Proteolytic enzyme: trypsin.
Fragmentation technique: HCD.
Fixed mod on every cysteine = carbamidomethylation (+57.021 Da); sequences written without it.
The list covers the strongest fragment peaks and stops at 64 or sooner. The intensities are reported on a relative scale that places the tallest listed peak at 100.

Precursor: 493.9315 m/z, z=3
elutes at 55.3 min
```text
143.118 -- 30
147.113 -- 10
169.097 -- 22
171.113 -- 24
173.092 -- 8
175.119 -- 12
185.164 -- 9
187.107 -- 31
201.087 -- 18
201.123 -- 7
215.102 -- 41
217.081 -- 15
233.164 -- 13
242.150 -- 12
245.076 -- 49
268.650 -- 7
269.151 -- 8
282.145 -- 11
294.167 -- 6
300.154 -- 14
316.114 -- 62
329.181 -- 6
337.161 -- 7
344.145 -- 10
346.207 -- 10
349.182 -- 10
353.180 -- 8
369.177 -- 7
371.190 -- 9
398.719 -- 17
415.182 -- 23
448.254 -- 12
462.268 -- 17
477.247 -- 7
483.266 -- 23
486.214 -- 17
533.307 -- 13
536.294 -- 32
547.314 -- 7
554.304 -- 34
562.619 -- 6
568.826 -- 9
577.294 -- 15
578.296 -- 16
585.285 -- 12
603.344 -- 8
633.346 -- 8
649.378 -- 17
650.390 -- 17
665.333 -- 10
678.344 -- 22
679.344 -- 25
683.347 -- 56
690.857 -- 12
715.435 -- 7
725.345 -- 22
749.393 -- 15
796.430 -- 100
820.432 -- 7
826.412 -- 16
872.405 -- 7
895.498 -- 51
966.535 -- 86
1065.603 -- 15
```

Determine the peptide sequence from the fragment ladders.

Neutral mass 1478.773 Da (precursor m/z 493.9315, 3+).

The y-ion series, read from the C-terminus, with a start of 19.018 (water plus a proton):
y1 147.113: +128.095 = K
y3 346.207: +199.094 = a mass that would fit A + Q
y4 483.266: +137.059 = H
y5 554.304: +71.038 = A
y6 683.347: +129.043 = a mass that would fit E
y7 796.430: +113.083 = L/I
y8 895.498: +99.068 = V
y9 966.535: +71.037 = A
y10 1065.603: +99.068 = V
How far from the last y ion to MH+? 414.18 = a stretch that the mass alone does not identify

b ions in order from the N-terminus, measured from a proton (1.007):
b2 215.102: +214.095 = a mass that would fit D + V
b3 344.145: +129.043 = E
b4 415.182: +71.037 = A
b6 585.285: +170.103 = a mass that would fit A + V, or G + L/I

Result: [gap 214.095]EAVAVL[gap 129.043]AH[gap 199.094]K, incomplete where a mass is shown. Any L could be I.

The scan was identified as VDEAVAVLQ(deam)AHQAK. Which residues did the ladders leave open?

The gap of 214.095 is VD, calculated 214.095.
The gap of 129.043 is Q(deam), calculated 129.043.
The gap of 199.094 is QA, calculated 199.096.
Peptide mass: 1478.773 Da (calculated).

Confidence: near certain, 99%
Interpreted peaks: 796.43: y7, 966.54: y9, 316.11: DEA internal, 683.35: y6, 895.50: y8, 245.08: DE internal, 215.10: b2, 554.30: y5, 187.11: a2, 143.12: AV-CO internal, 171.11: AV internal, 483.27: y4, 415.18: b4, 201.09: EA internal, 398.72: y7(2+), 217.08: DE-CO internal, 1065.60: y10, 300.15: EAV internal, 533.31: y10(2+), 690.86: y13(2+), 242.15: AVA internal, 448.25: y8(2+), 585.29: b6, 282.15: EAV-H2O internal, 344.15: b3, 147.11: y1, 346.21: y3, 568.83: y11(2+), 371.19: EAVA internal, 633.35: y12(2+), 173.09: EA-CO internal, 201.12: y2-NH3, 337.16: AHQ internal, 329.18: y3-NH3